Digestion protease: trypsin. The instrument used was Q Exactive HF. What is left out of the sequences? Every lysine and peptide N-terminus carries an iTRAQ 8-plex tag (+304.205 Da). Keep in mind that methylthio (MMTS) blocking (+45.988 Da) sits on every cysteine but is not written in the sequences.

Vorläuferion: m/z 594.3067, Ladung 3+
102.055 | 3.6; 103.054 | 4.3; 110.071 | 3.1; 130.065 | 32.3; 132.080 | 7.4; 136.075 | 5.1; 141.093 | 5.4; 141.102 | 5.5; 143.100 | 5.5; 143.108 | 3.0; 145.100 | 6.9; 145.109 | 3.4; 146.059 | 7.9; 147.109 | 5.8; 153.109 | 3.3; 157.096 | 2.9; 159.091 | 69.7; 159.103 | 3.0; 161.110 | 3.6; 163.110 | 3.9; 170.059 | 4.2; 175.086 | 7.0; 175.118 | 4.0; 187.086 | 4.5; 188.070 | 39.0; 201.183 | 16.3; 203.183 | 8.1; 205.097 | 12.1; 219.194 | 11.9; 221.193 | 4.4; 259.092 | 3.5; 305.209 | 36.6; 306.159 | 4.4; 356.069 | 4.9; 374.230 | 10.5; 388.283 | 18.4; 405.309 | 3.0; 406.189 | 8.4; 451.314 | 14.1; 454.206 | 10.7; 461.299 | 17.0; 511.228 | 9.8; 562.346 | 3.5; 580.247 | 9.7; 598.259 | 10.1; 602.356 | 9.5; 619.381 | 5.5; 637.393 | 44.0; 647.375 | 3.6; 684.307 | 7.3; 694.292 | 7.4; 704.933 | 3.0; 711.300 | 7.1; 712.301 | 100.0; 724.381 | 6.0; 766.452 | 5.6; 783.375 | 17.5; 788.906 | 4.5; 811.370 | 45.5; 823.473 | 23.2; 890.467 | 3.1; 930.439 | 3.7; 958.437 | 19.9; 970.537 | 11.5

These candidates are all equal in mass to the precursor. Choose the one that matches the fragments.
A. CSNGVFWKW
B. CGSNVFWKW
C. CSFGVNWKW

B, peptide CGSNVFWKW.

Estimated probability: 99%
Assignments: 159.091 -> W immonium | 187.086 -> y1-H2O | 205.097 -> y1 | 305.209 -> tag ion | 454.206 -> b1 | 511.228 -> b2 | 580.247 -> b3-H2O | 598.259 -> b3 | 619.381 -> y2-H2O | 637.393 -> y2 | 684.307 -> a4 | 694.292 -> b4-H2O | 712.301 -> b4 | 766.452 -> FWK internal | 783.375 -> a5 | 788.906 -> b8^2 | 811.370 -> b5 | 823.473 -> y3 | 930.439 -> a6 | 958.437 -> b6 | 970.537 -> y4